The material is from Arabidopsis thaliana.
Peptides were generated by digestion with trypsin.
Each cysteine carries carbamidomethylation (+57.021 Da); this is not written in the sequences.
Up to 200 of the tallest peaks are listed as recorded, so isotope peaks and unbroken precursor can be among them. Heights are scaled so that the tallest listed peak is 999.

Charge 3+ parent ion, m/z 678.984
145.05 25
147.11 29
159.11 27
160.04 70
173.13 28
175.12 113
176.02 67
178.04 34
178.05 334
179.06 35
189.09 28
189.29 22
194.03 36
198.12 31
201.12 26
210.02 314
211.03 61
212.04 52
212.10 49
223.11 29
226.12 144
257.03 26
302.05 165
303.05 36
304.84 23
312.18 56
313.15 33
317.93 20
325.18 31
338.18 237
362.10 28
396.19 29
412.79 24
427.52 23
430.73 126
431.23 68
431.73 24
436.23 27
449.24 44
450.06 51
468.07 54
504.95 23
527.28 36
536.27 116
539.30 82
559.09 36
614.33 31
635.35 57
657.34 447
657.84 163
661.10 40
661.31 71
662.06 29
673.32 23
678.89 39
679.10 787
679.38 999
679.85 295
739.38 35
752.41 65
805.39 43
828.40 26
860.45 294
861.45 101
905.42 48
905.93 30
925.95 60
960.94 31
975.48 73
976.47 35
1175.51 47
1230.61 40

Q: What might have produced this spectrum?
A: PQSTLSNSNMDPNLSHHR (99%)

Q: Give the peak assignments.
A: 860.45 y7, 338.18 int(LSH), 226.12 b2, 430.73 y7^2, 536.27 y4, 175.12 y1, 861.45 y7 iso1, 975.48 y8, 431.23 y7^2 iso1, 312.18 y2, 905.42 y16^2, 1175.51 b11, 449.24 y3, 527.28 b5, 313.15 b3, 198.12 a2, 325.18 y5^2, 960.94 y17-NH3^2, 905.93 y16^2 iso1, 396.19 b4-H2O, 431.73 y7^2 iso2, 673.32 precursor-NH3^3

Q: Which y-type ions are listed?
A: y1, y2, y3, y4, y5, y7, y8 and y16.

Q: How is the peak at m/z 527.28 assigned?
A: m/z 527.28 = b5; the first 5 residues (PQSTL), charge 1+.